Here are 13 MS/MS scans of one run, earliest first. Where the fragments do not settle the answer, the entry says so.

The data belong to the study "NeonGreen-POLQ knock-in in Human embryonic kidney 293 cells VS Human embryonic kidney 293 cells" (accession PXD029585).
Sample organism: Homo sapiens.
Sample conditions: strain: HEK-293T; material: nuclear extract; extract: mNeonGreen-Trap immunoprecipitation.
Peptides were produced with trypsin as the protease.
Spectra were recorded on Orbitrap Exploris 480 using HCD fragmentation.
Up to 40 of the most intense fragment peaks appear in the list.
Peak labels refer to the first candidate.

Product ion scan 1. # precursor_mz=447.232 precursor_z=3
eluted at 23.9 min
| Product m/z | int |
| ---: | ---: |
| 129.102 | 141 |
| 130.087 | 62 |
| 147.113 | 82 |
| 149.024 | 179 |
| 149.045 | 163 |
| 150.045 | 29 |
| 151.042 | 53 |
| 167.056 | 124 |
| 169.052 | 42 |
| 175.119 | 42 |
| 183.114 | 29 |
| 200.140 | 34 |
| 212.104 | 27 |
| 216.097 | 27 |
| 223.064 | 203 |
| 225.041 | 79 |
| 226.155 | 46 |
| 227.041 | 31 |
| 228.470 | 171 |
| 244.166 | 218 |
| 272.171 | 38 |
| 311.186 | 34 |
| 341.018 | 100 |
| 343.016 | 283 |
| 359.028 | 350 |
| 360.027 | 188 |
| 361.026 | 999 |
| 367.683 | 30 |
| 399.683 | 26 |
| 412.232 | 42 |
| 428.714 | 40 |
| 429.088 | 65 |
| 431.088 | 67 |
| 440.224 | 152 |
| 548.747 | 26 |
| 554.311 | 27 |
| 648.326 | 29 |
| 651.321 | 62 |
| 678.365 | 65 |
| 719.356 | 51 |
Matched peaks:
* 147.113 = y1
* 244.166 = y2
* 311.186 = b3
* 440.224 = b4
* 651.321 = b6
* 399.683 = b7^2
* 129.102 = y1-H2O
* 130.087 = y1-NH3
* 226.155 = y2-H2O
* 212.104 = b4-NH3^2
* 412.232 = a4
Suggested sequence: RPGEPNM(ox)QGIPK (prob. 0.90)
Mods: oxidation on M7
Chemical formula: C56H94N18O18S
Matched intensity: 20%
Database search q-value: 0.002
Protein match: Integrator complex subunit 6 (INTS6, Q9UL03)
Protein positions: 644-655

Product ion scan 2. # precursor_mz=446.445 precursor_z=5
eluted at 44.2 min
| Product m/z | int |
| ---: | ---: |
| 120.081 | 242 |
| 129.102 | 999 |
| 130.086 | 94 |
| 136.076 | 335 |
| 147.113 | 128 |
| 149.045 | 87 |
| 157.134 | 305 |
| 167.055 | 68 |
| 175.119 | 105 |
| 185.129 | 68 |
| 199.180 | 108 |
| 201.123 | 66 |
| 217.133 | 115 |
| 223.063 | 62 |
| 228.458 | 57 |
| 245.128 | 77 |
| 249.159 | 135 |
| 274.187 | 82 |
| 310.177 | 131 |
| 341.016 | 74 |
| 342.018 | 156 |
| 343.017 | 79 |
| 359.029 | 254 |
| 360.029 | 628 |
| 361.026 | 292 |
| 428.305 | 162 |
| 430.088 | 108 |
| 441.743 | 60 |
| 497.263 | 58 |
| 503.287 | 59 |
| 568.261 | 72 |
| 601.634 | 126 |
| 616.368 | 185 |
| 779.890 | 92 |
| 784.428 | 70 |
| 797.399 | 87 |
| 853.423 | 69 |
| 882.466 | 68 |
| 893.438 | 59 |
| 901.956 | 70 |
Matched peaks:
* 147.113 = y1
* 310.177 = y2
* 568.261 = y4
* 797.399 = y6
* 779.890 = y12^2
* 853.423 = y13^2
* 901.956 = y14^2
* 601.634 = y14^3
* 185.129 = b2
* 129.102 = y1-H2O
* 130.086 = y1-NH3
* 893.438 = y14-NH3^2
* 157.134 = a2
* 120.081 = immonium F
* 136.076 = immonium Y
Suggested sequence: LAIKPFYQNKDITKEEYK (prob. 0.90)
Mods: none
Chemical formula: C104H162N24O30
Matched intensity: 47%
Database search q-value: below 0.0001
Protein match: Protein SCAF11 (SCAF11, Q99590)
Protein positions: 1389-1406

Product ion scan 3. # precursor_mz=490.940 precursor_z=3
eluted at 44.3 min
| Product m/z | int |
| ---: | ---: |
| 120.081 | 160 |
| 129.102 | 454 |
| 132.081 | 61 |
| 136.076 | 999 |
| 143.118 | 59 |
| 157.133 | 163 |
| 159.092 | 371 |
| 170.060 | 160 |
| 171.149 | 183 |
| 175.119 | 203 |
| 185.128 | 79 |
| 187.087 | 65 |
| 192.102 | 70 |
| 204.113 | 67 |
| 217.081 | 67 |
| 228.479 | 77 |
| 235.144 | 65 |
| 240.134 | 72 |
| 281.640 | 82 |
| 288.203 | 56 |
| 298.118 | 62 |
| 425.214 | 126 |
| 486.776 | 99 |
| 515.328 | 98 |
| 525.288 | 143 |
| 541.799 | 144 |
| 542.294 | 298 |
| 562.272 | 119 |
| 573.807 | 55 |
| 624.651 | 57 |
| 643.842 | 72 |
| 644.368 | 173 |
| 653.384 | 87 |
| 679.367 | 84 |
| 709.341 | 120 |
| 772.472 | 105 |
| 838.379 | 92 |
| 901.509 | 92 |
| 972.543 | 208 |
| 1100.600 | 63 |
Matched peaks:
* 175.119 = y1
* 288.203 = y2
* 515.328 = y4
* 644.368 = y5
* 772.472 = y6
* 901.509 = y7
* 972.543 = y8
* 486.776 = y8^2
* 1100.600 = y9
* 643.842 = y10^2
* 679.367 = y11^2
* 185.128 = b2
* 541.799 = y9-H2O^2
* 542.294 = y9-NH3^2
* 157.133 = a2
* 159.092 = immonium W
Suggested sequence: LAWQAEKEQVIR (prob. 0.99)
Mods: none
Chemical formula: C66H107N19O19
Matched intensity: 40%
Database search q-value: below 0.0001
Protein match: Leucine zipper putative tumor suppressor 2 (LZTS2, Q9BRK4)
Protein positions: 601-612
Apparently also in the isolation window: VVYTDHQRLELEKEFHYSR, 5+, precursor 490.65. Ions: y3 425.214, y4 562.272, y5 709.341, y6 838.379

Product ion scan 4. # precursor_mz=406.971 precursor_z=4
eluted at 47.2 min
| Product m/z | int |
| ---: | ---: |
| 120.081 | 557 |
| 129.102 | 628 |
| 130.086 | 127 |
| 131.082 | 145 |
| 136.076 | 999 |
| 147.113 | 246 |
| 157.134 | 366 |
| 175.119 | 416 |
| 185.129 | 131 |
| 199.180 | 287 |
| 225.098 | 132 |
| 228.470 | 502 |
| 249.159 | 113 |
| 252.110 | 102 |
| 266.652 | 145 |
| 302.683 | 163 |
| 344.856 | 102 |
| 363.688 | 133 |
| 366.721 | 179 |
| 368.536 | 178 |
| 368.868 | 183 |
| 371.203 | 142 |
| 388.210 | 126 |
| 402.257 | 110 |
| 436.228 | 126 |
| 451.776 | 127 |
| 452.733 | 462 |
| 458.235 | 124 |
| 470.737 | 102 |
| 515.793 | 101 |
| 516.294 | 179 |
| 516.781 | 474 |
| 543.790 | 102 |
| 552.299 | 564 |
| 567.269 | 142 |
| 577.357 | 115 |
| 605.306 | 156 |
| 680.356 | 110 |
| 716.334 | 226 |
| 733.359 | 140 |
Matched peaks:
* 147.113 = y1
* 371.203 = y3
* 458.235 = y4
* 605.306 = y5
* 733.359 = y6
* 129.102 = y1-H2O
* 130.086 = y1-NH3
* 716.334 = y6-NH3
* 199.180 = a2
* 436.228 = ALHN internal
* 120.081 = immonium F
Suggested sequence: ILALHNMVQFSHSK (prob. 0.90)
Mods: none
Chemical formula: C73H117N21O19S
Matched intensity: 29%
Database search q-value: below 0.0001
Protein match: Zinc finger transcription factor Trps1 (TRPS1, Q9UHF7)
Protein positions: 264-277

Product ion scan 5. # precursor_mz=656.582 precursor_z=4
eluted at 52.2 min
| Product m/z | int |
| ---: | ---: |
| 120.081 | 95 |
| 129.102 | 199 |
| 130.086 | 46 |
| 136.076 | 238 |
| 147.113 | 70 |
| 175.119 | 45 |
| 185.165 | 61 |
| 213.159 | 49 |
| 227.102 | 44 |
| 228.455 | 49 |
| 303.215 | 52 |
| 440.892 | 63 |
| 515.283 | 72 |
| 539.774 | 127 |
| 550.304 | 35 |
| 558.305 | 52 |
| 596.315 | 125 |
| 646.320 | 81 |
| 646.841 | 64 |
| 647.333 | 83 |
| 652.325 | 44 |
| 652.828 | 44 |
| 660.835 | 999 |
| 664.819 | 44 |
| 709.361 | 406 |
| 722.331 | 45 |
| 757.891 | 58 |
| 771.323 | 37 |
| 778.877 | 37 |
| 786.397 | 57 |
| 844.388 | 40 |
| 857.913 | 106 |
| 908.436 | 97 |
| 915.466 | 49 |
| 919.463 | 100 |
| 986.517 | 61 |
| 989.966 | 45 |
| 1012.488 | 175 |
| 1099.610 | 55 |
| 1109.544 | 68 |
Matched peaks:
* 147.113 = y1
* 558.305 = y4
* 786.397 = y6
* 1012.488 = y8
* 1109.544 = y9
* 652.325 = y11^2
* 539.774 = b10^2
* 596.315 = b11^2
* 660.835 = b12^2
* 440.892 = b12^3
* 709.361 = b13^2
* 757.891 = b14^2
* 919.463 = b17^2
* 129.102 = y1-H2O
* 130.086 = y1-NH3
* 227.102 = EP internal
* 652.828 = y11^2 iso1
Suggested sequence: VPDRGGRPNEIEPPPPEMPPWQK (prob. 0.90)
Mods: none
Chemical formula: C117H179N33O34S
Matched intensity: 63%
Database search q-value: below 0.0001

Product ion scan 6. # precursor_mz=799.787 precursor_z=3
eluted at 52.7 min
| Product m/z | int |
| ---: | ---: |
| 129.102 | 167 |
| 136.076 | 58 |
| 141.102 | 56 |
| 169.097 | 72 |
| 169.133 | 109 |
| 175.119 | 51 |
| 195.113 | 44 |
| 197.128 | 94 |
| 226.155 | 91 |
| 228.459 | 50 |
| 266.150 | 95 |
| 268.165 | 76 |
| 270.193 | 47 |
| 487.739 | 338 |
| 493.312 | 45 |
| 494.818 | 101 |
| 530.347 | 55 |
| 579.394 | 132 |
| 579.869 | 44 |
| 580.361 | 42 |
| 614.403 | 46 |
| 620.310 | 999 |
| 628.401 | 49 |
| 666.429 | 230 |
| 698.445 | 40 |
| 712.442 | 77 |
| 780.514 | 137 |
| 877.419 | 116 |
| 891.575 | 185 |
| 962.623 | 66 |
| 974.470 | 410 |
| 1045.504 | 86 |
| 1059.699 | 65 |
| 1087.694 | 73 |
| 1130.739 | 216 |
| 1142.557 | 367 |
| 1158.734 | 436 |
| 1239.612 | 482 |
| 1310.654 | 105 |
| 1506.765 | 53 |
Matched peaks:
* 175.119 = y1
* 877.419 = y8
* 974.470 = y9
* 487.739 = y9^2
* 1045.504 = y10
* 1142.557 = y11
* 1239.612 = y12
* 620.310 = y12^2
* 1310.654 = y13
* 1506.765 = y15
* 270.193 = b2
* 579.394 = b5
* 666.429 = b6
* 891.575 = b8
* 494.818 = b9^2
* 1087.694 = b10
* 1158.734 = b11
* 579.869 = b11^2
* 628.401 = b12^2
* 712.442 = b14^2
* 1059.699 = a10
* 1130.739 = a11
* 141.102 = AP-CO internal
* 169.097 = AP internal
* 169.133 = PV-CO internal
* 195.113 = PP internal
* 197.128 = PV internal
* 226.155 = PK internal
* 266.150 = APP internal
* 268.165 = PVA internal
* 493.312 = PKPVA internal
Suggested sequence: RIPVLSPKPVAPPAPPSSSQLCR (prob. 0.99)
Mods: none
Chemical formula: C107H181N31O29S
Matched intensity: 89%
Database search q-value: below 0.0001

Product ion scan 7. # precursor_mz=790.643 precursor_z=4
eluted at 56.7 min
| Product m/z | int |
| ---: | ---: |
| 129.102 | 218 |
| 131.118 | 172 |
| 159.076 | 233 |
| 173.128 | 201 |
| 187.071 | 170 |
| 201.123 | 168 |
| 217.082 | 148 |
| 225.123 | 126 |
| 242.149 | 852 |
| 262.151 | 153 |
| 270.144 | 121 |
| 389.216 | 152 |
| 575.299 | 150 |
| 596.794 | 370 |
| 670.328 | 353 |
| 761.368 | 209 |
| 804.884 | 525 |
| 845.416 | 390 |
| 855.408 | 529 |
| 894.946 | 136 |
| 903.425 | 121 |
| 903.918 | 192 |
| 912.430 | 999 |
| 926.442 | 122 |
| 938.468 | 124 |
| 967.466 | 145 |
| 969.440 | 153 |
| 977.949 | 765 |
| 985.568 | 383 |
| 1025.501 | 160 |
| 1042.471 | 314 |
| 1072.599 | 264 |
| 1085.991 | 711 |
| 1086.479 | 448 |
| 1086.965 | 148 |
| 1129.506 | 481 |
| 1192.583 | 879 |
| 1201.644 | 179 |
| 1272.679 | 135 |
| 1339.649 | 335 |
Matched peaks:
* 985.568 = y9
* 1072.599 = y10
* 1201.644 = y11
* 1272.679 = y12
* 845.416 = y17^2
* 894.946 = y18^2
* 938.468 = y19^2
* 187.071 = b2
* 926.442 = b9
* 1025.501 = b10
* 129.102 = y1-H2O
* 159.076 = a2
Suggested sequence: GEPFASHSLVSATSVGDSGTAESPSLLQDKGK (prob. 0.90)
Mods: none
Chemical formula: C134H215N37O51
Matched intensity: 20%
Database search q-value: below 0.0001
Protein match: RNA-binding protein 41 (RBM41, Q96IZ5)
Protein positions: 210-241
Apparently also in the isolation window: LQFPQSQAEYIEK, 2+, precursor 790.90. Ions: b2 242.149, b3 389.216, y8 967.466, y10 1192.583, y11 1339.649

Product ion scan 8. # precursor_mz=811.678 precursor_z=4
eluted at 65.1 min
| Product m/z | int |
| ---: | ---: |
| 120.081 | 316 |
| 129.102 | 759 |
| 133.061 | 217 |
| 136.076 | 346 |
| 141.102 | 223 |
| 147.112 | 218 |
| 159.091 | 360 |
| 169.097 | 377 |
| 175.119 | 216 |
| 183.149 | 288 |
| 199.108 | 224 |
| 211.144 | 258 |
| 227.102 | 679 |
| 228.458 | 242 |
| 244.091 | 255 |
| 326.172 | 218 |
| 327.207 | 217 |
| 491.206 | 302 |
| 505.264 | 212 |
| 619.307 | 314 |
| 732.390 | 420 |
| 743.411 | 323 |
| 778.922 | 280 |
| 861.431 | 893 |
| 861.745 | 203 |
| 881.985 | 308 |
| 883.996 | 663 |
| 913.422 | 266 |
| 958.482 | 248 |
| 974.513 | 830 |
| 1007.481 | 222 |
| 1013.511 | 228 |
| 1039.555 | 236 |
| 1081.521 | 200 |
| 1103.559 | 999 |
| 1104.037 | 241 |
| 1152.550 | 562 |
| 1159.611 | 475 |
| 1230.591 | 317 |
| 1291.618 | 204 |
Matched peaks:
* 147.112 = y1
* 1159.611 = y11
* 743.411 = y14^2
* 778.922 = y15^2
* 883.996 = y17^2
* 913.422 = b8
* 1081.521 = b10
* 1152.550 = b11
* 129.102 = y1-H2O
* 326.172 = PEV internal
Suggested sequence: MMLAVHTEPAAPEVPLAPTKPTAQLMATAQK (prob. 0.90)
Mods: none
Chemical formula: C143H239N37O42S3
Matched intensity: 28%
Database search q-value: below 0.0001
Protein match: Protein NYNRIN (NYNRIN, Q9P2P1)
Protein positions: 575-605
Apparently also in the isolation window: MSGGWELELNGTEAK, 2+, precursor 811.38. Ions: y5 505.264, y6 619.307, y7 732.390, y8 861.431, y9 974.513, y10 1103.559

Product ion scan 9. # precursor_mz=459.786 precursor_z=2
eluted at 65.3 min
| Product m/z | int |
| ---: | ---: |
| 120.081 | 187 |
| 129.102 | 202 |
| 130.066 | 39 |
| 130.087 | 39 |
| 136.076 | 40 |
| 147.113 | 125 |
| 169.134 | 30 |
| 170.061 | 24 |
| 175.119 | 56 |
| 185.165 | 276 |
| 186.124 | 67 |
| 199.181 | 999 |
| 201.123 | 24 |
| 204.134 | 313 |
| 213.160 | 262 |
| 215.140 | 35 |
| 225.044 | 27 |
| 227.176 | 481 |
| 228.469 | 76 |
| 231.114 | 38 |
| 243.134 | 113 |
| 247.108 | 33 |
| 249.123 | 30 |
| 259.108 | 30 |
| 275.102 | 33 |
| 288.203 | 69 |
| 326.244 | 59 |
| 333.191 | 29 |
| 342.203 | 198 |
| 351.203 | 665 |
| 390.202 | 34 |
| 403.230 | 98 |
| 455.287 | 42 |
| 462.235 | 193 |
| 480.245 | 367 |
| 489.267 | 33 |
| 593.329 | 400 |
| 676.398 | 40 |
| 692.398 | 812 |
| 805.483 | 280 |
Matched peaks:
* 147.113 = y1
* 204.134 = y2
* 351.203 = y3
* 480.245 = y4
* 593.329 = y5
* 692.398 = y6
* 805.483 = y7
* 227.176 = b2
* 326.244 = b3
* 129.102 = y1-H2O
* 130.087 = y1-NH3
* 186.124 = y2-H2O
* 333.191 = y3-H2O
* 462.235 = y4-H2O
* 199.181 = a2
* 185.165 = LV-CO internal
* 213.160 = LV internal
* 215.140 = IE-CO internal
* 243.134 = IE internal
* 342.203 = VIE internal
* 390.202 = IEF internal
* 455.287 = LVIE internal
* 489.267 = VIEF internal
* 120.081 = immonium F
Suggested sequence: ILVIEFGK (prob. 0.99)
Mods: none
Chemical formula: C45H75N9O11
Matched intensity: 90%
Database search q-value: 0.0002
Protein match: RNA-binding protein 41 (RBM41, Q96IZ5)
Protein positions: 379-386

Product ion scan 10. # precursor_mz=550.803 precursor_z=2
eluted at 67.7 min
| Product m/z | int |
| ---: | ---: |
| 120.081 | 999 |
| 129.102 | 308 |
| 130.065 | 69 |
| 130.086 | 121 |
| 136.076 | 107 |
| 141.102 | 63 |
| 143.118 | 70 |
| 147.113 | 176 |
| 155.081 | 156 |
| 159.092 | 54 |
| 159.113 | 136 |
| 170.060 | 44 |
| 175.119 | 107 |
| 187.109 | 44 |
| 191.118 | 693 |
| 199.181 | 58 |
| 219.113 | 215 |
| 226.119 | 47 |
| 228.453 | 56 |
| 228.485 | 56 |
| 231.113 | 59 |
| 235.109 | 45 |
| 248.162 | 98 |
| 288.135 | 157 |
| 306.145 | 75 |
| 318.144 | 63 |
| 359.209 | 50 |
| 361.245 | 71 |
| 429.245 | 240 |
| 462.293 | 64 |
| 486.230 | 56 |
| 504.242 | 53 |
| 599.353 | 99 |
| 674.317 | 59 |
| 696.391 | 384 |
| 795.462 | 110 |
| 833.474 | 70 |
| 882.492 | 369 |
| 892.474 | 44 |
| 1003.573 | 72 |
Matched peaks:
* 147.113 = y1
* 248.162 = y2
* 361.245 = y3
* 462.293 = y4
* 696.391 = y6
* 795.462 = y7
* 882.492 = y8
* 219.113 = b2
* 306.145 = b3
* 129.102 = y1-H2O
* 130.086 = y1-NH3
* 288.135 = b3-H2O
* 191.118 = a2
* 159.113 = SV-CO internal
* 187.109 = SV internal
* 235.109 = FS internal
* 120.081 = immonium F
Suggested sequence: AFSVFSTLTK (prob. 0.99)
Mods: none
Chemical formula: C52H81N11O15
Matched intensity: 70%
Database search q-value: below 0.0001

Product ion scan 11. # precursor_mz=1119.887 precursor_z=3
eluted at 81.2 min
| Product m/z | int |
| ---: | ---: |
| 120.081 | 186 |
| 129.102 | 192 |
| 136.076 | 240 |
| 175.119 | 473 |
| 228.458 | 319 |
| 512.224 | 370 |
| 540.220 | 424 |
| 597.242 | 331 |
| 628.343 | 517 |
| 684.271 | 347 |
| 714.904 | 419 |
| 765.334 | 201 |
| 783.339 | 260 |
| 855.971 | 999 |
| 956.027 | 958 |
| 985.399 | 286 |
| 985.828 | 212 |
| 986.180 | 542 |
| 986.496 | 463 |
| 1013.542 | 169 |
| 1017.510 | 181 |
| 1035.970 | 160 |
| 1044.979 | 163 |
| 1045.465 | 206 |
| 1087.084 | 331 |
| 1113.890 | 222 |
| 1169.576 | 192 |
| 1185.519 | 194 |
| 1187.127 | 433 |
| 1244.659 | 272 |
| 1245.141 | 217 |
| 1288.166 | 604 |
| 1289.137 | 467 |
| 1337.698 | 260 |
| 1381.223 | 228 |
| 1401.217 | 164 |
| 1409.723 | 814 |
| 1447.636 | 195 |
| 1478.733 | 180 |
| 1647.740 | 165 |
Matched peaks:
* 175.119 = y1
* 714.904 = y13^2
* 855.971 = y16^2
* 956.027 = y18^2
* 1013.542 = y19^2
* 1087.084 = y20^2
* 1187.127 = y22^2
* 1244.659 = y23^2
* 1288.166 = y24^2
* 1337.698 = y25^2
* 1381.223 = y26^2
* 1409.723 = y27^2
* 540.220 = b4
* 597.242 = b5
* 684.271 = b6
* 783.339 = b7
* 985.399 = b9
* 1185.519 = b11
* 1447.636 = b13
* 1647.740 = b15
* 1017.510 = y9-NH3
* 1401.217 = y27-NH3^2
* 765.334 = b7-H2O
* 512.224 = a4
* 1113.890 = precursor-H2O^3
* 120.081 = immonium F
* 136.076 = immonium Y
Suggested sequence: (pyro)-QYQHGSVSDTVFDSIPANPALLTYPRPGTSR (prob. 0.90)
Mods: cyclisation to pyroglutamate on the N-terminus
Chemical formula: C149H225N41O48
Matched intensity: 72%
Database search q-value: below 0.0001
Protein match: Plakophilin-2 (PKP2, Q99959)
Protein positions: 220-250

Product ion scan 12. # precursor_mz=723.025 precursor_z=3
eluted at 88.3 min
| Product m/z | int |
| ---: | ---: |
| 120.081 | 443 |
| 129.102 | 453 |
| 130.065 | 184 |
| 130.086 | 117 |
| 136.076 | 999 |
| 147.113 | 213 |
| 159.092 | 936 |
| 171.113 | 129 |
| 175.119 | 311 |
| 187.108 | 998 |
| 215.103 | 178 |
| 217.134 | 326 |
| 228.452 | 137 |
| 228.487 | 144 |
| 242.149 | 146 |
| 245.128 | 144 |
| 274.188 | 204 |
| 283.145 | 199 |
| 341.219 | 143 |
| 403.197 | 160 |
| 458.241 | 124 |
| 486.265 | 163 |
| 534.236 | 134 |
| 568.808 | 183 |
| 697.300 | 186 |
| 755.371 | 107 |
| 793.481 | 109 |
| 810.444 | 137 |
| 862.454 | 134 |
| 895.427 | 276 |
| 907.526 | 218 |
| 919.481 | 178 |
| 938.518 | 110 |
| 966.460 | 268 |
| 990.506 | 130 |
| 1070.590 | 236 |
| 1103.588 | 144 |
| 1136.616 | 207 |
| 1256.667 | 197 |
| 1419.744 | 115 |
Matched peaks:
* 147.113 = y1
* 793.481 = y6
* 907.526 = y7
* 1070.590 = y8
* 1256.667 = y9
* 1419.744 = y10
* 215.103 = b2
* 129.102 = y1-H2O
* 130.086 = y1-NH3
* 187.108 = a2
* 217.134 = PF-CO internal
* 245.128 = PF internal
* 403.197 = PFSA internal
* 534.236 = PFSAM internal
* 697.300 = PFSAMY internal
* 120.081 = immonium F
* 136.076 = immonium Y
* 159.092 = immonium W
Suggested sequence: DVPFSAMYWYNYEILKK (prob. 0.90)
Mods: none
Chemical formula: C105H147N21O27S
Matched intensity: 62%
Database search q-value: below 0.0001
Protein match: Mitochondrial glutathione transporter SLC25A40 (SLC25A40, Q8TBP6)
Protein positions: 206-222

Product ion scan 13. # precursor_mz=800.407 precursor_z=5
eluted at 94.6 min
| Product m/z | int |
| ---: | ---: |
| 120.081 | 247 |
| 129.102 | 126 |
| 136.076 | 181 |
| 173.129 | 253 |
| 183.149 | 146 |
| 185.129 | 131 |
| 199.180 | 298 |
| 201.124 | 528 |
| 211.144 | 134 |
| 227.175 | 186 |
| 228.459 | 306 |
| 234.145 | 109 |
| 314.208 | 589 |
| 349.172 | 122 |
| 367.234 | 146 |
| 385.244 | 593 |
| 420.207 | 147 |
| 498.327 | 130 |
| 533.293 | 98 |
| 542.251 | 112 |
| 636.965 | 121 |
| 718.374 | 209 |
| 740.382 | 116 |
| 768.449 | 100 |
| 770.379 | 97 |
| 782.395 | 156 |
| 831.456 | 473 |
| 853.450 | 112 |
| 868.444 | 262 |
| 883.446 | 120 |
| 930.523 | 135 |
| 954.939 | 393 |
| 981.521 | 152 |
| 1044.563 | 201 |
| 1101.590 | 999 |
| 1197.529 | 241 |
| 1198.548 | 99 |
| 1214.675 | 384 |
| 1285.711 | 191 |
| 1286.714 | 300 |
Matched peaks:
* 1197.529 = y9
* 954.939 = y16^2
* 636.965 = y16^3
* 227.175 = b2
* 853.450 = b8
* 129.102 = y1-H2O
* 1286.714 = b12-H2O
* 199.180 = a2
* 136.076 = immonium Y
Suggested sequence: IIPTLEEGLQLPSPTATSQLPLESDAVECLNYQHYK (prob. 0.60) / something else (prob. 0.40)
Apparently also in the isolation window: SLLALGNVINALADSK, 2+, precursor 799.96. Ions: b2 201.124, y2 234.145, b3 314.208, y3 349.172, b4 385.244, y4 420.207, b5 498.327, y5 533.293, y7 718.374, y8 831.456, y9 930.523, y10 1044.563, y11 1101.590, y12 1214.675, y13 1285.711